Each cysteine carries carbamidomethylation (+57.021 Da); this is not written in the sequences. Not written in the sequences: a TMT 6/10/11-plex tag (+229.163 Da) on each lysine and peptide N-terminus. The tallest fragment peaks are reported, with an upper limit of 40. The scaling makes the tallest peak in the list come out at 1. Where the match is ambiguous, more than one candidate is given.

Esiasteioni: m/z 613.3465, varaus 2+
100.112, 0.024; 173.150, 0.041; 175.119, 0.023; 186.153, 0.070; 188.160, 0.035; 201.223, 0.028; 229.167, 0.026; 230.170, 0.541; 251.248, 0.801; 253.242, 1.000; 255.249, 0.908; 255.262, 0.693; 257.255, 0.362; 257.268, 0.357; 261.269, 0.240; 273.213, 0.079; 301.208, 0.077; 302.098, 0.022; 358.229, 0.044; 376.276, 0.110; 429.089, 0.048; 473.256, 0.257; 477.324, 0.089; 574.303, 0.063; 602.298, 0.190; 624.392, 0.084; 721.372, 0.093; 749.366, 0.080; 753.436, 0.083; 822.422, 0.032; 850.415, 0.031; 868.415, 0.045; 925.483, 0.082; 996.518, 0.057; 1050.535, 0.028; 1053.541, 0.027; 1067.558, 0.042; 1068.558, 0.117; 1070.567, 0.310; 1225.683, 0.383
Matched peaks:
- y1, 376.28
- y2, 477.32
- y3, 624.39
- y4, 753.44
- y6, 925.48
- b1, 301.21
- b2, 358.23
- b3, 473.26
- b4, 602.30
- b5, 749.37
- b6, 850.42
- a1, 273.21
- a4, 574.30
- a5, 721.37
- a6, 822.42
- parent, 1225.68
- cleaved tag, 230.17
Possible identities: {"AGDEFTK": "99%"}
Chemical formula: C49[13C]8H90N10[15N]2O17
Theoretical neutral mass: 1224.6756 Da
Precursor error: +2.3 ppm
Matched intensity: 30%
Bonds covered: 6 of 6
Neutral mass: 1224.678 Da
Residues the ladder does not order: none

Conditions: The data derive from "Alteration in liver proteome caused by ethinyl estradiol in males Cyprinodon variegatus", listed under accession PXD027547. Origin (species): Cyprinodon variegatus. Recorded for this sample: run type: fraction series; material: liver; sex: male; TMT mix: 5 ethinyl estradiol 100 ng/L pools and 5 solvent control (DMSO) pools; time: 7 days exposure. The proteins had been digested by trypsin. The data come from LTQ Orbitrap Elite.